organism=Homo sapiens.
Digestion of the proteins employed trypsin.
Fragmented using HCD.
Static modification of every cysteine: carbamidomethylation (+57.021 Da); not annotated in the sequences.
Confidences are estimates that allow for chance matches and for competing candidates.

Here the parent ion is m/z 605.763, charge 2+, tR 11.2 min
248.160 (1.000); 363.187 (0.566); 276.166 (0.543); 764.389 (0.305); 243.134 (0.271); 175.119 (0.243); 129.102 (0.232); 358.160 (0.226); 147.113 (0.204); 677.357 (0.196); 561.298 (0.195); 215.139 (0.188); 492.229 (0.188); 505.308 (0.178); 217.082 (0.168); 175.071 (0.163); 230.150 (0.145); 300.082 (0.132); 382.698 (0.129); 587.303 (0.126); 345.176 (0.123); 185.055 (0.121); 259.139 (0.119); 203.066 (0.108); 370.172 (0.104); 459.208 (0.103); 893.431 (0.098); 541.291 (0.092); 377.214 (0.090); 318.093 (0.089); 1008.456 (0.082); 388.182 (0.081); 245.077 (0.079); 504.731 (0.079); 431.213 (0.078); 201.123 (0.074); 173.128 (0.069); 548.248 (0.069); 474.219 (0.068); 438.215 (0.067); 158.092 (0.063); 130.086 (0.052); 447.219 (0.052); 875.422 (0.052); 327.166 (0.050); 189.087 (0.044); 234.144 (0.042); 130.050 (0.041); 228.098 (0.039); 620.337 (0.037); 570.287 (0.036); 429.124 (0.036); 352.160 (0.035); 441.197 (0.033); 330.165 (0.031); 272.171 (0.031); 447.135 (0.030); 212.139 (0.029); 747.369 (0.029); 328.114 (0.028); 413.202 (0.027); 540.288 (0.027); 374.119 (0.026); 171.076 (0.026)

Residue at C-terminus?
R, arginine.

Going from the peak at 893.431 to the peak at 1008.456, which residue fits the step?
That is a gap of 115.025, so it matches aspartate (D) (residue mass 115.027).

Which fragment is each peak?
175.119 → y1
276.166 → y2
377.214 → y3
505.308 → y4
620.337 → y5
677.357 → y6
764.389 → y7
382.698 → y7(2+)
893.431 → y8
447.219 → y8(2+)
1008.456 → y9
504.731 → y9(2+)
548.248 → y10(2+)
203.066 → b2
318.093 → b3
447.135 → b4
158.092 → y1-17
259.139 → y2-17
747.369 → y7-17
875.422 → y8-18
438.215 → y8-18(2+)
185.055 → b2-18
300.082 → b3-18
429.124 → b4-18
175.071 → a2
327.166 → internal-DKT-18
345.176 → internal-DKT
388.182 → internal-SGDK

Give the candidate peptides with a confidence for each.
DSDESGDKTTR (prob. 0.99)

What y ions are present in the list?
y1, y2, y3, y4, y5, y6, y7, y8, y9 and y10.

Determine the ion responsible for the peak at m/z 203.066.
m/z 203.066 = b2; the first 2 residues (DS), charge 1+.

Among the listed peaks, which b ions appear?
b2, b3 and b4.

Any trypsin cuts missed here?
After K8; 1 in total.